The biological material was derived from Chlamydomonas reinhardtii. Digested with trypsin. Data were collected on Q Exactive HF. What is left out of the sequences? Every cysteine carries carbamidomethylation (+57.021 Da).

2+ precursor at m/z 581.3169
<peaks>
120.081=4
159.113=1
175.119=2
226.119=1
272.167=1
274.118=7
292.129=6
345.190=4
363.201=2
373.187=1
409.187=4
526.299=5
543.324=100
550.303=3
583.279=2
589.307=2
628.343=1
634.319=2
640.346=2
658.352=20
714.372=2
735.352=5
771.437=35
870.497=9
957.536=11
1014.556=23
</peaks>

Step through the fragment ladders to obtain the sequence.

A neutral mass of 1160.619 Da follows from the precursor at m/z 581.3169 with charge 2+.

The y series is read from the C-terminus and starts from water plus a proton (19.018):
y1 175.119: +156.101 = R
y? 543.324: +368.205 = a gap that this step does not resolve
y? 658.352: +115.028 = D
y? 771.437: +113.085 = L/I
y? 870.497: +99.060 = V
y? 957.536: +87.039 = S
y? 1014.556: +57.020 = G
What remains between the final y ion and the whole peptide (MH+)? 147.07 = F

These steps get as far as FGSVLD[368.205 Da]R, leaving the gaps open. I and L are not distinguished.

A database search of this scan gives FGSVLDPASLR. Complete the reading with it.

368.205: PASL, 368.206 by calculation
The peptide's calculated mass is 1160.619 Da.

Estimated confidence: 99%
Peak identities:
y1+ +R 175.12
y5+ 543.32
y5++ 272.17
y6+ +D 658.35
y7+ +L 771.44
y8+ +V 870.50
y9+ +S 957.54
y10+ +G 1014.56
b3+ +FGS 292.13
y5-NH3+ 526.30
y6-H2O+ 640.35
b3-H2O+ 274.12
b4-H2O+ 373.19
imm(F) 120.08